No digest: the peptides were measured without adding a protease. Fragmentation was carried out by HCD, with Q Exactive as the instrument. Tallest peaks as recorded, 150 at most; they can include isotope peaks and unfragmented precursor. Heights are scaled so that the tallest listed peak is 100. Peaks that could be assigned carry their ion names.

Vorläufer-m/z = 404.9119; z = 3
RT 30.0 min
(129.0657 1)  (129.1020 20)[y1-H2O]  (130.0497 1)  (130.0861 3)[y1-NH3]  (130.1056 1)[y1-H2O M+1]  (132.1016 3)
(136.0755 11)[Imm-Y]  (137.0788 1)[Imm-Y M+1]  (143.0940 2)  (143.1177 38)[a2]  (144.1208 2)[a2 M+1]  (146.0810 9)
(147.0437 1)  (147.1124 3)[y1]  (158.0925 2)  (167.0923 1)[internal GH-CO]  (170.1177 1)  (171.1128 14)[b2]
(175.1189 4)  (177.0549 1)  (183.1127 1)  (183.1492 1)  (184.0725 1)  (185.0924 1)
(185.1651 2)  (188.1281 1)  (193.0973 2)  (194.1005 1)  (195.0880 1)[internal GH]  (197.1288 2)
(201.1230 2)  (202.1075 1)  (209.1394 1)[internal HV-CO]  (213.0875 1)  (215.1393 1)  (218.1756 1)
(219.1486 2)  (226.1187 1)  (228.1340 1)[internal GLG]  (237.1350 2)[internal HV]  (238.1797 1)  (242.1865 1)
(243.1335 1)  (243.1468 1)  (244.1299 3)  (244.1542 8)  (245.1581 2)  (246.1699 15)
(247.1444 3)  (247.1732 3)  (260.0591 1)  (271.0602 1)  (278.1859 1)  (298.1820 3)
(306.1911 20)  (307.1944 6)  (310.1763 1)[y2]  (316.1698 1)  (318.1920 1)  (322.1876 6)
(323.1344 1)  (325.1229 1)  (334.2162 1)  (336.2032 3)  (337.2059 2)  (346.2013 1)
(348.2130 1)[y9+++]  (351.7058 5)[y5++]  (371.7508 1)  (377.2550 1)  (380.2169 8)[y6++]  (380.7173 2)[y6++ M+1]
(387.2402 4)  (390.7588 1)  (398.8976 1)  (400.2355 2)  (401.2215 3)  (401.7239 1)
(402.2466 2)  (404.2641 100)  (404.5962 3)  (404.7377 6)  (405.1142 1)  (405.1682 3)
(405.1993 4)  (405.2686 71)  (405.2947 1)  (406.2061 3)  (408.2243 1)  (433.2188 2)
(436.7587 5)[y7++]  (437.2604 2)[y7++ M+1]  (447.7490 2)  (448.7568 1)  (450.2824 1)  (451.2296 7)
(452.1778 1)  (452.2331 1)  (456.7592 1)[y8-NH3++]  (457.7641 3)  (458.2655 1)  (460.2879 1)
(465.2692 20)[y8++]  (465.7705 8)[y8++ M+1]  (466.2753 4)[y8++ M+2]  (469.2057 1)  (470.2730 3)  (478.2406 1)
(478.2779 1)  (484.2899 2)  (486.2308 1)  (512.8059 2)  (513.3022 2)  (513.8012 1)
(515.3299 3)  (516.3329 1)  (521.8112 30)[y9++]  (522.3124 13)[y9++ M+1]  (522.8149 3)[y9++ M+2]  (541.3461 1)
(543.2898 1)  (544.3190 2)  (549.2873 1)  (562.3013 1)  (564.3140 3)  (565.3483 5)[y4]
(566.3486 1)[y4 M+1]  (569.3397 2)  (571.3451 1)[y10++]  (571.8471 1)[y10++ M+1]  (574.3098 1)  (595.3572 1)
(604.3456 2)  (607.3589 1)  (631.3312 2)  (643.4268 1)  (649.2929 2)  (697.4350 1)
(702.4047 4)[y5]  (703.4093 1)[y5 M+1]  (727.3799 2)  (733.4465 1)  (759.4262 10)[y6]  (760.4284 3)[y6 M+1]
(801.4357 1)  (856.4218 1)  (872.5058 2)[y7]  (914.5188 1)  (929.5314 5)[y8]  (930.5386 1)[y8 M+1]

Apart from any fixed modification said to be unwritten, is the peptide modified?
No, none.

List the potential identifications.
AVLGLGHVRYK, probability 99%